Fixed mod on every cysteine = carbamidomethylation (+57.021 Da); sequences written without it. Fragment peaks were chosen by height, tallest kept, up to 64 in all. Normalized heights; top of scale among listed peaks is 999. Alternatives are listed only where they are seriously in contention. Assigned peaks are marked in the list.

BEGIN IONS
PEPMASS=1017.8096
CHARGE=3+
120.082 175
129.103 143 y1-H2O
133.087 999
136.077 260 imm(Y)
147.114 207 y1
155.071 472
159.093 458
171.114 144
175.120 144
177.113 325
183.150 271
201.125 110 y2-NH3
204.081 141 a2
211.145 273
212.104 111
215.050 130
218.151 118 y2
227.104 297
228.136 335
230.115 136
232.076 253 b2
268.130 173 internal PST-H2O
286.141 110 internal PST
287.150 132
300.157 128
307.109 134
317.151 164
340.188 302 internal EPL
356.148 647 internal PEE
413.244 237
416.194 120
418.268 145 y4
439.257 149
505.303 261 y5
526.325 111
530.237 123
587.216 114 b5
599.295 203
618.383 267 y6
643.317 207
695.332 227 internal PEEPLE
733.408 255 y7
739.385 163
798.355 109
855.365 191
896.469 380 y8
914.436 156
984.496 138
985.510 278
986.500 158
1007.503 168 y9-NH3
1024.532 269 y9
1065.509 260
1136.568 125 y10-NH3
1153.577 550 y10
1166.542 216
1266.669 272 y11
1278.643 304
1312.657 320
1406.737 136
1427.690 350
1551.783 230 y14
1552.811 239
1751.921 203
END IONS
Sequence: ACPEEPLECVVTDPSTLEQYDLSSLAK (high, 99%)
Chemical formula: C130H207N31O49S2 | Bond coverage: 13 of 26 | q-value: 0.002 | From protein: Cation-independent mannose-6-phosphate receptor (IGF2R, P11717) | Residues: 759-785 | Cleavage: one end was not made by the enzyme

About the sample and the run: Species sampled: Homo sapiens. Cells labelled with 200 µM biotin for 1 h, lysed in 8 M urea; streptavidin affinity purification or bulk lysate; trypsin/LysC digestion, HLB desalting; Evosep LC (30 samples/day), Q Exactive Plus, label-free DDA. Experimental condition: strain: Jurkat clone E6-1; material: cells; medium: RPMI-1640 with 10% FBS. Digestion enzyme: trypsin. Peaks come from MaxQuant's processed lists, in which most multiply charged fragments are given as 1+.